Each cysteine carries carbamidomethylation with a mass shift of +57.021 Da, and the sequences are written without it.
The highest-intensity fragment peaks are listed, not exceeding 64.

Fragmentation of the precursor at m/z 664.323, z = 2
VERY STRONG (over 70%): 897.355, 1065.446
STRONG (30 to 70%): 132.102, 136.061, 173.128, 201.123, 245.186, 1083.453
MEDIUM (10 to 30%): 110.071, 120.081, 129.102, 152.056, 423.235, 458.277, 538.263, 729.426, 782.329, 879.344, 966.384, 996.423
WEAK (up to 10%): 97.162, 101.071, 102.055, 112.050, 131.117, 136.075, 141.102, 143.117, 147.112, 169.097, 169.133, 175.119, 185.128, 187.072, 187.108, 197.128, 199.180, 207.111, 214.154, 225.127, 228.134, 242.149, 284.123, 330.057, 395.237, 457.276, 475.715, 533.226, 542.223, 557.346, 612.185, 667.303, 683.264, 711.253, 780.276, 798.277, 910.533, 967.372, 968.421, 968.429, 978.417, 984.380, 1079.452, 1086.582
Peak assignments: {"132.102": "y1 +I", "245.186": "y2 +L", "187.108": "b2 +VS", "423.235": "b4 +VH", "538.263": "b5 +D", "667.303": "b6 +E", "782.329": "b7 +D", "897.355": "b8 +D", "996.423": "b9 +V", "1083.453": "b10 +S", "169.097": "b2-H2O", "879.344": "b8-H2O", "978.417": "b9-H2O", "1065.446": "b10-H2O", "533.226": "b10-H2O++", "395.237": "a4", "968.429": "a9", "173.128": "int. SL-CO", "201.123": "int. SL", "102.055": "E immonium", "110.071": "H immonium"}
Proposed peptide: VSVHDEDDVSLI, probability 99%
Modified residues: none
Explained intensity: 64%
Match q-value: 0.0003
Source protein: Carboxypeptidase B (Cpb1, B2RS76)
Precursor neutral mass: 1326.631 Da
Cleavage: one end was not made by the enzyme
Order not fixed by the main ion series: V1-S2, V3-H4

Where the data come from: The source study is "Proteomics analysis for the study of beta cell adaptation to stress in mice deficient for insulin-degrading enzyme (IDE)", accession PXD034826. The sample derives from Mus musculus. The sample: strain: NOD; material: pancreatic islets. Digestion: trypsin. Data were collected on timsTOF. The software merged each recognised isotope cluster into one peak at charge 1.